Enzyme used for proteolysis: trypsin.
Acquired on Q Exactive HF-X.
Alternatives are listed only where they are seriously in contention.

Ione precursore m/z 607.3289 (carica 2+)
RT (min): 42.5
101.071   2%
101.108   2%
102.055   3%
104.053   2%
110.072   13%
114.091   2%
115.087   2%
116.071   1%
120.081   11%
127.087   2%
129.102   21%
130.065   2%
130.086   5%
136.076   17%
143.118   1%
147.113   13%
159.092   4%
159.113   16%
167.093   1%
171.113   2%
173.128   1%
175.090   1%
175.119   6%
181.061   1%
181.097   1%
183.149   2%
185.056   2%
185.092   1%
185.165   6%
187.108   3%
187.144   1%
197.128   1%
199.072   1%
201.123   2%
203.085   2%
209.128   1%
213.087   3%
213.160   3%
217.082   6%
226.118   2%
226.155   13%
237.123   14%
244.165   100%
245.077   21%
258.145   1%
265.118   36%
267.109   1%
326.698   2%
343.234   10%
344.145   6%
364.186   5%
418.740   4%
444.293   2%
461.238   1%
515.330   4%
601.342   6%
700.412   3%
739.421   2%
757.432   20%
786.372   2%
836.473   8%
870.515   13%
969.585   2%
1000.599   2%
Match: DEVLGVNIQAR
Match confidence: 0.99
Order not fixed by the main ion series: D1-E2, N7-A10
Peaks accounted for: imm(Q) 101.071 | imm(E) 102.055 | y(1) 175.119 | a(2) 217.082 | b(2) 245.077 | b(3) 344.145 | y(5) 601.342 | y(6) 700.412 | y(7) 757.432 | y(8) 870.515 | y(9) 969.585
Further peaks fit a co-eluting peptide: SVDDYQEC[Carbamidomethyl]YLAM[Oxidation]VPSHAVVAR, 4+, precursor 607.28. Ions: b(2) 187.108 | y(4) 444.293 | y(5) 515.330 | y(7) 739.421 | y(8) 836.473